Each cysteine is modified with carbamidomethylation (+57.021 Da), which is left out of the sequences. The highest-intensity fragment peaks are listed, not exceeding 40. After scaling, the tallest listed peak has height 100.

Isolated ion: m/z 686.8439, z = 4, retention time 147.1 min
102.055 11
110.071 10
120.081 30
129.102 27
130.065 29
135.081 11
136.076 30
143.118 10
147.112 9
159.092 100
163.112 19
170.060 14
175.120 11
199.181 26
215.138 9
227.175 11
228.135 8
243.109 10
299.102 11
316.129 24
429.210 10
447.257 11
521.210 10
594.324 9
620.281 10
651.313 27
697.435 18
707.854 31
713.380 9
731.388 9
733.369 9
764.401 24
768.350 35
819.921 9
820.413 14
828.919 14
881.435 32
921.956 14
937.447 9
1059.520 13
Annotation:
y1: 147.112
y4: 447.257
y5: 594.324
y6: 731.388
y9: 1059.520
y11++: 651.313
y12++: 707.854
y13++: 764.401
y14++: 828.919
y15++: 921.956
y1-H2O: 129.102
y6-H2O: 713.380
y14-H2O++: 819.921
y14-NH3++: 820.413
LI-CO internal: 199.181
LI internal: 227.175
LN internal: 228.135
NQ internal: 243.109
WE internal: 316.129
IWE internal: 429.210
E immonium: 102.055
H immonium: 110.071
F immonium: 120.081
W immonium: 159.092
Candidates:
1. (+42.01)-M(+15.99)GGKEDLIWELLNQAQEHFGKDK 90%
Modified residues: acetylation on the N-terminus and oxidation on M1; Precursor mass error: +6.9 ppm; Protein's organism: Homo sapiens; Precursor neutral mass: 2743.346 Da; Order not shown by the fragments: M1-I8, N13-Q14, A15-E17, G20-D22

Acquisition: Taxonomy: Homo sapiens. How were the ions fragmented? By HCD.